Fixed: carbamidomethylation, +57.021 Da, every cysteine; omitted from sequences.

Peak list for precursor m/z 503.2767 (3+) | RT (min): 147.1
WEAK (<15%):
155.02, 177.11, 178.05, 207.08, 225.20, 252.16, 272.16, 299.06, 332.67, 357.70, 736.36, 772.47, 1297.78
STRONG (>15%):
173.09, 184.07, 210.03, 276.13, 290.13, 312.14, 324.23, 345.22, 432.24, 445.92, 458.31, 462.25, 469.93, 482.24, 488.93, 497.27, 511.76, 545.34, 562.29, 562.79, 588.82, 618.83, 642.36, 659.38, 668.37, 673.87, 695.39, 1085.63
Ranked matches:
* TAVLAELLNSLGLR plus a calcium ion in place of two protons (+37.947 Da), site not determined, fairly confident
Species: Salmo salar
Measured neutral mass: 1506.808 Da
Peak assignments:
ion	m/z
b2	173.09
b3	272.16
y3	345.22
y12(3+)	445.92
y4	458.31
precursor-H2O(3+)	497.27
y5	545.34
y10(2+)	562.29
y10(2+) 13C	562.79
y11(2+)	618.83
y6-NH3	642.36
y6	659.38
y12(2+)	668.37
b7	736.36
y7	772.47

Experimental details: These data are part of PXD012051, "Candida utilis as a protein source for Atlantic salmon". The sample originates from Salmo salar. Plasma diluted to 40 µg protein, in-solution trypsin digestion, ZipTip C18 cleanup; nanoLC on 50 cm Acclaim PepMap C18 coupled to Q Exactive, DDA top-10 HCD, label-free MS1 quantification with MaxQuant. Sample conditions: material: blood plasma. Digested with trypsin. Spectra from Q Exactive.